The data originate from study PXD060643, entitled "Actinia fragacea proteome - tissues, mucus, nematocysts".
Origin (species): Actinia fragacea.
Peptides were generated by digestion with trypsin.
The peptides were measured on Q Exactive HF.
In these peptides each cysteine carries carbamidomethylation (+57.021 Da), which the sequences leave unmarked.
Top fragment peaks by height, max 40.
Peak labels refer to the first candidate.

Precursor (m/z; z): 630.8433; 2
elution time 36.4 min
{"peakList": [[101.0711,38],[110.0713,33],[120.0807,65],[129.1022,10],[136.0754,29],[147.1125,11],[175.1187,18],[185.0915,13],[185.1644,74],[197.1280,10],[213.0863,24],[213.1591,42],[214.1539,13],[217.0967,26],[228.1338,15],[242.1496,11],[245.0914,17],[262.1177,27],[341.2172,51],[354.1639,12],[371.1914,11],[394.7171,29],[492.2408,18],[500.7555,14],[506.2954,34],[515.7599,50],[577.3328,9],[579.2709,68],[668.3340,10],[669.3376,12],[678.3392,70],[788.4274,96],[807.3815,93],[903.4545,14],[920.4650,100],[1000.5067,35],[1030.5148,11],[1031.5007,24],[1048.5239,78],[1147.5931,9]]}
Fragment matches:
* 175.1187 = y1 +R
* 492.2408 = y4 +TSE
* 579.2709 = y5 +S
* 678.3392 = y6 +V
* 807.3815 = y7 +E
* 920.4650 = y8 +L
* 1048.5239 = y9 +Q
* 1147.5931 = y10 +V
* 213.1591 = b2 +IV
* 341.2172 = b3 +Q
* 1030.5148 = y9-H2O
* 1031.5007 = y9-NH3
* 515.7599 = y9-H2O++
* 185.1644 = a2
* 214.1539 = internal QL-CO
* 228.1338 = internal VQ
* 242.1496 = internal QL
* 371.1914 = internal QLE
* 101.0711 = Q immonium
Possible peptides:
1. IVQLEVSTSER (secure)
Calculated mass: 1259.6721 Da | Cleavages seen: 8 of 10 | From protein: Vitellogenin-1-like isoform X1 (LOC116292966, A0A6P8HU09) | Location: 74-84 | Observed mass: 1259.672 Da